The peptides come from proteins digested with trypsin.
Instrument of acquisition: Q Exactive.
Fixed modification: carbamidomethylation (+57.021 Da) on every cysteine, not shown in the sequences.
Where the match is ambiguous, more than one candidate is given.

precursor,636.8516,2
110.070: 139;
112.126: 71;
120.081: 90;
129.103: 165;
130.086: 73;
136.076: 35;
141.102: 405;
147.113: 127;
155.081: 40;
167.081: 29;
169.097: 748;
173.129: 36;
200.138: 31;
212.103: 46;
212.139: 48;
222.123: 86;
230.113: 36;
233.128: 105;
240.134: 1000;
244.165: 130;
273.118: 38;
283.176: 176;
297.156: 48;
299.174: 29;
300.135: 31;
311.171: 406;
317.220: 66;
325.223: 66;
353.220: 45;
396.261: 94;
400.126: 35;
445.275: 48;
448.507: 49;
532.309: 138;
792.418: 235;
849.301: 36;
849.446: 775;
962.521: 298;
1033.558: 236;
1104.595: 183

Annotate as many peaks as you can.
147.113: y1, 317.220: y3, 445.275: y4, 532.309: y5, 792.418: y7, 849.446: y8, 962.521: y9, 1033.558: y10, 1104.595: y11, 169.097: b2, 240.134: b3, 311.171: b4, 129.103: y1-H2O, 130.086: y1-NH3, 222.123: b3-H2O, 141.102: a2, 212.139: a3, 283.176: a4, 155.081: GP internal, 273.118: SQG internal, 299.174: QGI internal, 353.220: PAAI internal, 136.076: immonium Y

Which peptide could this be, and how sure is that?
1. APAAIGPYSQGIK 99%

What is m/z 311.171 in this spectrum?
Ion: b4. m/z: 311.171. Corresponds to the first 4 residues (APAA), charge 1+.

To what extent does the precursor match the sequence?
m/z (calc) = 636.8510; error = +1.0 ppm.